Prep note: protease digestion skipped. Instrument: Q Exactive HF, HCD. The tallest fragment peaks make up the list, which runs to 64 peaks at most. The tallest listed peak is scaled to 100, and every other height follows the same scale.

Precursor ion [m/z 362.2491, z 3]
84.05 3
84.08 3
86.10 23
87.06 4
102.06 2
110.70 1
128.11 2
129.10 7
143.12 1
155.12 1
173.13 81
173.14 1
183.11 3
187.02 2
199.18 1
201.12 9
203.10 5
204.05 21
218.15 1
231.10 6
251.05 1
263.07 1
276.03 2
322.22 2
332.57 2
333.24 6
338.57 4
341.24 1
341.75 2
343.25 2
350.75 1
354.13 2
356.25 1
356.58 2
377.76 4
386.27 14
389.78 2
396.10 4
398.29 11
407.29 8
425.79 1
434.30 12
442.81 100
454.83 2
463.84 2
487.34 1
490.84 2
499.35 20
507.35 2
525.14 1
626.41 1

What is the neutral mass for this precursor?
The value is 1083.725 Da, the product of (m/z − 1.00728) and 3.

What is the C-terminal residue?
Alanine [A].

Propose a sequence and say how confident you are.
* SLLKRLRKA - near certain

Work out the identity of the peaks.
218.15: y2
487.34: y4
322.22: y5^2
386.27: y6^2
442.81: y7^2
499.35: y8^2
333.24: y8^3
201.12: b2
356.25: b6^2
434.30: b7^2
626.41: y5-NH3
377.76: y6-NH3^2
490.84: y8-NH3^2
183.11: b2-H2O
425.79: b7-NH3^2
173.13: a2
356.58: prec-NH3^3
398.29: internal-LKR
84.08: K-NH3 immonium
86.10: L/I immonium